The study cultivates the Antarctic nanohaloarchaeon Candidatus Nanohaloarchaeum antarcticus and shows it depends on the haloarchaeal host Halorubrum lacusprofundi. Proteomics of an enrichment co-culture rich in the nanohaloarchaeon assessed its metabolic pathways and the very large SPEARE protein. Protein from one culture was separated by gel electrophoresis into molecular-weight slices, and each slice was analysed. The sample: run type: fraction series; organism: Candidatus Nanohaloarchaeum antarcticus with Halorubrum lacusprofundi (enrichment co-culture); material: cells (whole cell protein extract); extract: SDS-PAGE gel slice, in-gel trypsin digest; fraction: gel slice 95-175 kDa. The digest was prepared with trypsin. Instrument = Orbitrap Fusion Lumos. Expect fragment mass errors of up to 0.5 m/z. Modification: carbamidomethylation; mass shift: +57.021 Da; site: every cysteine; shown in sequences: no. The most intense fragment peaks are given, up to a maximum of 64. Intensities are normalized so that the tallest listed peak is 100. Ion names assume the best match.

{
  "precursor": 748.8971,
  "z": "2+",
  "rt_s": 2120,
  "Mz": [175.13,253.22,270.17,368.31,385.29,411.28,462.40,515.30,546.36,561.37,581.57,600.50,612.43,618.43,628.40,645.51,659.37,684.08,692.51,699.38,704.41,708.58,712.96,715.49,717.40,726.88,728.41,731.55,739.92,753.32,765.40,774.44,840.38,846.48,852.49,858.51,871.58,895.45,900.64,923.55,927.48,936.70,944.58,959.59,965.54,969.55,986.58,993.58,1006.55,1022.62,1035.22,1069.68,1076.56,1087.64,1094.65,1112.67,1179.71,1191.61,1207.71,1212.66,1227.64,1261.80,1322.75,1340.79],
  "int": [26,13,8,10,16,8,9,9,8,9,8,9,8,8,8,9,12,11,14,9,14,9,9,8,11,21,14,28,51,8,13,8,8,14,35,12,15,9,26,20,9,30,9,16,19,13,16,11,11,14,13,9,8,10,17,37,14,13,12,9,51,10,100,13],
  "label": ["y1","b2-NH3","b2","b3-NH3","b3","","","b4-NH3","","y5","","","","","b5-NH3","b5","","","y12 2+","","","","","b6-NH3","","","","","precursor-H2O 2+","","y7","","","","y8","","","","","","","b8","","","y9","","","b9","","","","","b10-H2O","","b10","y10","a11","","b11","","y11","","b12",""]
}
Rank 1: LRDFLSGFGTIDR
Match probability: 99%
Mods: none
Chemical formula: C67H105N19O20
Share of listed intensity explained: 52%
Bonds covered: 11 of 12
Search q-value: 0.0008
Measured neutral mass: 1495.780 Da
Residues the ladder does not order: G7-F8